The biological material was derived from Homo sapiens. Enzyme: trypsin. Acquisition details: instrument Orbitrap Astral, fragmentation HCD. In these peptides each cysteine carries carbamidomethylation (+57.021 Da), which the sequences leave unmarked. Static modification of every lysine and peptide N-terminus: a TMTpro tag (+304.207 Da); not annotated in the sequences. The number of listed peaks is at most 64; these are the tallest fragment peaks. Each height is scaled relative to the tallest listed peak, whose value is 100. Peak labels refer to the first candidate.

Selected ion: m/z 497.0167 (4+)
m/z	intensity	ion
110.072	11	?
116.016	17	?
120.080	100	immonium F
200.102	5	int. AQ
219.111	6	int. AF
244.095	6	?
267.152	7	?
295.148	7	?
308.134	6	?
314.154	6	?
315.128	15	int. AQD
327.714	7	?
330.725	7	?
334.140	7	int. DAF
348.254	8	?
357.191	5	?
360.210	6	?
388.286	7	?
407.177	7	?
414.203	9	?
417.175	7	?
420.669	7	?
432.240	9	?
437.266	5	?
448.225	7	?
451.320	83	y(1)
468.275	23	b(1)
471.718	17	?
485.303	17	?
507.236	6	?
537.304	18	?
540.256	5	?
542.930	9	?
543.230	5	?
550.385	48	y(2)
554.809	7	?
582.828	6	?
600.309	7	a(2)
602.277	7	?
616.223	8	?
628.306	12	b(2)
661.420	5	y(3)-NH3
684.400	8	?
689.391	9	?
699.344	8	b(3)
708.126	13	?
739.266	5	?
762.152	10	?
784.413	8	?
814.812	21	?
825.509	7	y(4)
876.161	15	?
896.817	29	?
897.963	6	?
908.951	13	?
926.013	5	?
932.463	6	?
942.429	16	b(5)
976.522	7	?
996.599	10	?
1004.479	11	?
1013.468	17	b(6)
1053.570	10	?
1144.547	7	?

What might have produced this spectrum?
YCAQDAFFQVK (0.99)

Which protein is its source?
Delta(3,5)-Delta(2,4)-dienoyl-CoA isomerase, mitochondrial (ECH1, Q13011), residues 186 to 196.

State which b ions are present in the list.
b1, b2, b3, b5 and b6.

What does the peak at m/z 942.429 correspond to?
Assignment for m/z 942.429: b(5), i.e. the first 5 residues (YCAQD), charge 1+.